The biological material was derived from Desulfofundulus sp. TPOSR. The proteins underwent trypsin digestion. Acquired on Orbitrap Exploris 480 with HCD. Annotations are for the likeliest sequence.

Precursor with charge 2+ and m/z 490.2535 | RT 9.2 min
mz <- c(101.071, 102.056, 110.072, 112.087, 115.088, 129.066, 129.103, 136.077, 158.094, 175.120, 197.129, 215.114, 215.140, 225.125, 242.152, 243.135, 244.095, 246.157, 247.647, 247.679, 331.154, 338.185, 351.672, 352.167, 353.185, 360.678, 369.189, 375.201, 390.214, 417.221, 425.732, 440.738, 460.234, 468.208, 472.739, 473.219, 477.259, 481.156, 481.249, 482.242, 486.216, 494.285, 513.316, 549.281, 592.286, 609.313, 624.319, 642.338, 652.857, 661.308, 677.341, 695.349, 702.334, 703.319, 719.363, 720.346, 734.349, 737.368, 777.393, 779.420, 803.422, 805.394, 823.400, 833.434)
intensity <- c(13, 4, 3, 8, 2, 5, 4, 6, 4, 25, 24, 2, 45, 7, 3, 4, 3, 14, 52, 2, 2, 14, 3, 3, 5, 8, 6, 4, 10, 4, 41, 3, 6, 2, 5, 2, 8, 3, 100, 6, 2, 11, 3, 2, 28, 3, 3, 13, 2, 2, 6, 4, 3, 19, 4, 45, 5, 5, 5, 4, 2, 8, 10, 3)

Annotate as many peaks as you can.
| m/z | ion |
|---|---|
| 175.120 | y1 +R |
| 338.185 | y2 +Y |
| 494.285 | y3 +R |
| 609.313 | y4 +D |
| 737.368 | y5 +Q |
| 369.189 | y5^2 |
| 425.732 | y6^2 +I |
| 243.135 | b2 +EI |
| 805.394 | b6 |
| 158.094 | y1-NH3 |
| 477.259 | y3-NH3 |
| 592.286 | y4-NH3 |
| 719.363 | y5-H2O |
| 720.346 | y5-NH3 |
| 360.678 | y5-NH3^2 |
| 833.434 | y6-NH3 |
| 417.221 | y6-NH3^2 |
| 225.125 | b2-H2O |
| 353.185 | b3-H2O |
| 468.208 | b4-H2O |
| 624.319 | b5-H2O |
| 102.056 | a1 |
| 215.140 | a2 |
| 777.393 | a6 |
| 481.249 | precursor-H2O^2 |
| 242.152 | int(IQ) |
| 244.095 | int(QD) |
| 101.071 | Q immonium |
| 112.087 | R-NH3 immonium |
| 136.077 | Y immonium |

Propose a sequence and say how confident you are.
EIQDRYR (99%)

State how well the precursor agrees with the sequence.
A theoretical m/z of 490.2514 puts the error at +4.2 ppm.

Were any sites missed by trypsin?
Missed cleavages: 1; C-terminal to R5.